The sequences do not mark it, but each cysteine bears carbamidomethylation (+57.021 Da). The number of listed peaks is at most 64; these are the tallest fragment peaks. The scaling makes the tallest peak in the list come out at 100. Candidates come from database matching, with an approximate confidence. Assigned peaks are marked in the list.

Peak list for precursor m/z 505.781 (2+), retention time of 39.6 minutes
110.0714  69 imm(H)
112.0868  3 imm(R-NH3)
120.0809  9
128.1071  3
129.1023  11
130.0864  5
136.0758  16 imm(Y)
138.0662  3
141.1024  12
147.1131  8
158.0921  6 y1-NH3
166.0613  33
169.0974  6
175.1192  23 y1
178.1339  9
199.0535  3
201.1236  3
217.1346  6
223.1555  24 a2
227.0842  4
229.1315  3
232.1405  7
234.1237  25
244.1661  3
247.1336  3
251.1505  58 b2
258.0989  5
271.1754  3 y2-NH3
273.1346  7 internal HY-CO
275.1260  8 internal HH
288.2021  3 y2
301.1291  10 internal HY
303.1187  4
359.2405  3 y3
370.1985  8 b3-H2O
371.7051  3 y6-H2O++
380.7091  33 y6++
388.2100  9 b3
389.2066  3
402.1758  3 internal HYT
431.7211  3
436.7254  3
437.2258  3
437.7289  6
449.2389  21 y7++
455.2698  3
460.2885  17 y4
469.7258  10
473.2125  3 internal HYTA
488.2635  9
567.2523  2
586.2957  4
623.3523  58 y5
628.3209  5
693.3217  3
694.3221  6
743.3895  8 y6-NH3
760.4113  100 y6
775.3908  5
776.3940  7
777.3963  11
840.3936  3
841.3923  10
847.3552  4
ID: LHHYTALR
Assignment confidence: very strong, 99%
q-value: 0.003; From protein: Ecdysteroid 22-phosphate (eck, Q0PCR8); Residues: 223-230; Species: Bombyx mori; Peptide ends: one end was not made by the enzyme; Order taken from the database: none

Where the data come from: The specimen is from Bombyx mori. Digestion protease: trypsin. Spectra from Orbitrap Exploris 480, fragmentation method HCD.